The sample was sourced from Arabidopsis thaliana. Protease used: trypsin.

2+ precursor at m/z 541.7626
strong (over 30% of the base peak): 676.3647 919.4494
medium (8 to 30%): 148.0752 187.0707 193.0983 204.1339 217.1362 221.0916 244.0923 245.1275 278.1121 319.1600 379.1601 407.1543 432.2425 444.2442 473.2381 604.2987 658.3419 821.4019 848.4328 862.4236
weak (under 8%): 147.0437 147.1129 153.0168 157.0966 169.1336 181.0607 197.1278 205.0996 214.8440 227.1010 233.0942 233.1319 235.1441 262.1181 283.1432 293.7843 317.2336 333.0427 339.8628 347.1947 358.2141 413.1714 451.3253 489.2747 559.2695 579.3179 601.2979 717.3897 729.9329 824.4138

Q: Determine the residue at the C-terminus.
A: K = lysine.

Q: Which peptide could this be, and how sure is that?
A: YGGEPFIDGK
Reliability: 90%
Also possible: YGGEPFLDGK (5%)

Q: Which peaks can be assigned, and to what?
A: 147.1129 (y1); 204.1339 (y2); 319.1600 (y3); 432.2425 (y4); 579.3179 (y5); 676.3647 (y6); 862.4236 (y8); 919.4494 (y9); 221.0916 (b2); 278.1121 (b3); 407.1543 (b4); 193.0983 (a2); 379.1601 (a4); 187.0707 (int GE); 227.1010 (int EP); 244.0923 (int GGE); 245.1275 (int PF); 358.2141 (int PFI); 473.2381 (int PFID)

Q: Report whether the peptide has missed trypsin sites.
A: It has none.

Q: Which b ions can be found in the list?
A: b2, b3 and b4.

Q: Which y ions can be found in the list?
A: y1, y2, y3, y4, y5, y6, y8 and y9.